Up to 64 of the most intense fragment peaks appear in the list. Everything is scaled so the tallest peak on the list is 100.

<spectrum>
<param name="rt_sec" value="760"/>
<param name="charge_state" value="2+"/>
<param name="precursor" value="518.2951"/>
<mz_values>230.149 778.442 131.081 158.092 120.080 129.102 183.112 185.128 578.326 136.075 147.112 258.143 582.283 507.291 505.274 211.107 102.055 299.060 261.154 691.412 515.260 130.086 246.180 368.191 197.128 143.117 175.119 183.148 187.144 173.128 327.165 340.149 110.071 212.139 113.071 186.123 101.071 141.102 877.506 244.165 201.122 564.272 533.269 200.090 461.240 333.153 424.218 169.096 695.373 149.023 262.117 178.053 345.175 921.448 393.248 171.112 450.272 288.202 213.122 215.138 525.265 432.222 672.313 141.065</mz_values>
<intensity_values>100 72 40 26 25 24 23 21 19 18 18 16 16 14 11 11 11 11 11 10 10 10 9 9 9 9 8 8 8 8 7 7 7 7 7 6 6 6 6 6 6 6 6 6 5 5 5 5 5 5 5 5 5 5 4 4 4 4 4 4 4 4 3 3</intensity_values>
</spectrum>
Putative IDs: {"[Carbamidomethyl]-TVSLAGGFVK": "80%"}
Labelled peaks:
120.080	imm F
129.102	y1-H2O
130.086	y1-NH3
131.081	a1
147.112	y1
173.128	int(SL-CO)
183.112	int(SL-H2O)
185.128	int(LA)
201.122	int(SL)
230.149	a2
246.180	y2
258.143	b2
262.117	int(GGF)
327.165	b3-H2O
333.153	int(AGGF)
345.175	b3
393.248	y3
450.272	y4
507.291	y5
578.326	y6
691.412	y7
778.442	y8
877.506	y9

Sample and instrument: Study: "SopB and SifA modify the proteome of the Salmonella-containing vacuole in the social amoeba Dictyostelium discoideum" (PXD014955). Species in the dataset: Dictyostelium discoideum and Salmonella enterica subsp. enterica serovar Typhimurium str. 14028S. Experimental condition: fraction: gel slice 6. Proteins were cut into peptides with trypsin. Tandem mass spectra were obtained on Q Exactive by means of HCD fragmentation.